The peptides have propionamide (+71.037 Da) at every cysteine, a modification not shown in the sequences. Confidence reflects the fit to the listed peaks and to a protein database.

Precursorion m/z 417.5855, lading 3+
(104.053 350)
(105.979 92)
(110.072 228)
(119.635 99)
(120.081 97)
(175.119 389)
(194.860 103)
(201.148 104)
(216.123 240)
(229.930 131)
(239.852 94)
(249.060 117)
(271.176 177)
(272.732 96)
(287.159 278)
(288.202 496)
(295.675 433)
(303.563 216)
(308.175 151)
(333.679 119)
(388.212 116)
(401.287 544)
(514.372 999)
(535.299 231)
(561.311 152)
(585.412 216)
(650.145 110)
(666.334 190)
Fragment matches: 104.05 is immonium M | 110.07 is immonium H | 175.12 is y1 | 201.15 is y3++ | 271.18 is y2-NH3 | 288.20 is y2 | 308.18 is b3 | 333.68 is b6++ | 401.29 is y3 | 514.37 is y4 | 535.30 is b5 | 585.41 is y5 | 666.33 is b6
Proposed peptides:
1) GLHLNMALILR [secure]
Modifications: none; Cleavages seen: 7 of 10; Source protein: Epoxide hydrolase 1 (EPHX1, A0A3Q1M9R4); Residues: 304-314; Taxon: Bos taurus; Neutral mass: 1249.735 Da; Residues whose order the peaks leave open: G1-H3, L4-N5

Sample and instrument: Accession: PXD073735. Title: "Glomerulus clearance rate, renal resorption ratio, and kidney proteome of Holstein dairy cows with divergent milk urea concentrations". Sampled organism(s): Bos taurus. Recorded for this sample: strain: German Holstein; material: kidney cortex and medulla; medium: total mixed ration, 15% crude protein. The protease used was trypsin. Measurements were performed with Q Exactive HF as the instrument.